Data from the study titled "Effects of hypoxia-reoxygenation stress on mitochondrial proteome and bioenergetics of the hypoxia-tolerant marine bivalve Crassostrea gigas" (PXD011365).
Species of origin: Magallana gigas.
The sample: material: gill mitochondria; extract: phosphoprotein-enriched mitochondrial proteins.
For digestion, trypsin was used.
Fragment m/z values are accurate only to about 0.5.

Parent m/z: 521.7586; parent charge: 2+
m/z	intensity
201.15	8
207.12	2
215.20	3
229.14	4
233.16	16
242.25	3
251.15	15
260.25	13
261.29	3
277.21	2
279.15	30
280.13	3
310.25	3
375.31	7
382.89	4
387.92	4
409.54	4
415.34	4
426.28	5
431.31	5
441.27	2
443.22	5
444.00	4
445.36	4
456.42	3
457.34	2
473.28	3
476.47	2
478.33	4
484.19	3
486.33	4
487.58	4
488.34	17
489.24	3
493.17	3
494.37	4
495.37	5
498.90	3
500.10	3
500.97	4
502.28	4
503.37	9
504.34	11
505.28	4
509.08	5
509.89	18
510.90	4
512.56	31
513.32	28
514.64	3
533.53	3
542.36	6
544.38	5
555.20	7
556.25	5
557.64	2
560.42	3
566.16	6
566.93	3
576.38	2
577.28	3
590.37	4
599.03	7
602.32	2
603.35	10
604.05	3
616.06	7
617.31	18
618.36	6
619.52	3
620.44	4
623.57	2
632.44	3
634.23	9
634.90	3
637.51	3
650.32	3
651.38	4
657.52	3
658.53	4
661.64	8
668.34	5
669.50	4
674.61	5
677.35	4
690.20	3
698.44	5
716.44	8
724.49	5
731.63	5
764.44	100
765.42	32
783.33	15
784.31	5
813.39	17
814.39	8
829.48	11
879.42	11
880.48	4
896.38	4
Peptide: YDFELDLK
Conf.: secure
Other candidates: -
PTMs: none
Formula: C49H71N9O16
Precursor error: +0.7 ppm
Cleavages seen: 7 of 7
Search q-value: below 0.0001
Order not shown by the fragments: none
Labelled peaks:
* 242.25 = y_2-18
* 251.15 = a_2
* 260.25 = y_2
* 279.15 = b_2
* 375.31 = y_3
* 426.28 = b_3
* 488.34 = y_4
* 489.24 = y_4 iso1
* 512.56 = p-18^2
* 555.20 = b_4
* 617.31 = y_5
* 618.36 = y_5 iso1
* 650.32 = b_5-18
* 668.34 = b_5
* 764.44 = y_6
* 765.42 = y_6 iso1
* 783.33 = b_6
* 784.31 = b_6 iso1
* 879.42 = y_7
* 880.48 = y_7 iso1
* 896.38 = b_7